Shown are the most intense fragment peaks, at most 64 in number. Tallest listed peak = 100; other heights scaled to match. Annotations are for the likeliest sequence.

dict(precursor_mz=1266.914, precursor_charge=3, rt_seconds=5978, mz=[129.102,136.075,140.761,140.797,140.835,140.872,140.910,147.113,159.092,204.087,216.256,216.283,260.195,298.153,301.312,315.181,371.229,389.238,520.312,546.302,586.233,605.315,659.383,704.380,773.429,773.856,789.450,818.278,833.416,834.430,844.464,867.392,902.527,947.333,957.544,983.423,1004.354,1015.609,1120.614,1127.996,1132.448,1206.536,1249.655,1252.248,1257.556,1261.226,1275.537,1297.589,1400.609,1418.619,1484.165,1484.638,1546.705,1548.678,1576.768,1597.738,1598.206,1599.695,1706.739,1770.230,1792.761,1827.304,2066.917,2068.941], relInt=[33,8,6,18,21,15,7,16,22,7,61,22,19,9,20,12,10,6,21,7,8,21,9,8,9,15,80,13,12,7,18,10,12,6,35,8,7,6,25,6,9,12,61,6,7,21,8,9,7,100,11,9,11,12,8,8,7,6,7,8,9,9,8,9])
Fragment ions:
* 147.11 = y1
* 260.20 = y2
* 389.24 = y3
* 605.32 = y5
* 704.38 = y6
* 833.42 = y7
* 1206.54 = y10
* 1418.62 = y12
* 1546.71 = y13
* 773.86 = y13^2+
* 1275.54 = y21^2+
* 546.30 = b4
* 659.38 = b5
* 773.43 = b6
* 844.46 = b7
* 957.54 = b8
* 1120.61 = b9
* 1249.66 = b10
* 2066.92 = b17
* 129.10 = y1-H2O
* 371.23 = y3-H2O
* 1400.61 = y12-H2O
* 1261.23 = precursor-NH3^3+
* 315.18 = WK internal
* 586.23 = PTEEE internal
* 136.08 = Imm-Y
* 159.09 = Imm-W
Assignment: RFEIINAIYEPTEEECEWKPDEEDEVSEELK
Match probability: 99%
Mods: none; Chemical formula: C166H248N38O62S; Intensity explained: 51%; Cleavages seen: 17 of 30; Species: Mus musculus; Observed mass: 3797.720 Da; Residues the ladder does not order: R1-I4, P11-E17, P20-D21, E22-D24, S27-E28
Probably mixed in: MENQSENNDIDEVIIPTAPLYK (2+), giving y4 520.31, y7 789.45, y8 902.53, y9 1015.61

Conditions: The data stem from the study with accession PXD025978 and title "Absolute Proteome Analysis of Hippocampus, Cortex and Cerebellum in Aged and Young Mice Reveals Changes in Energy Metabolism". Sample source (organism): Mus musculus. Sample details: strain: C57BL/10J; extract: SDS lysate, MED FASP LysC and trypsin digest. Proteins were subjected to digestion with trypsin. Acquisition details: instrument Q Exactive HF, fragmentation HCD.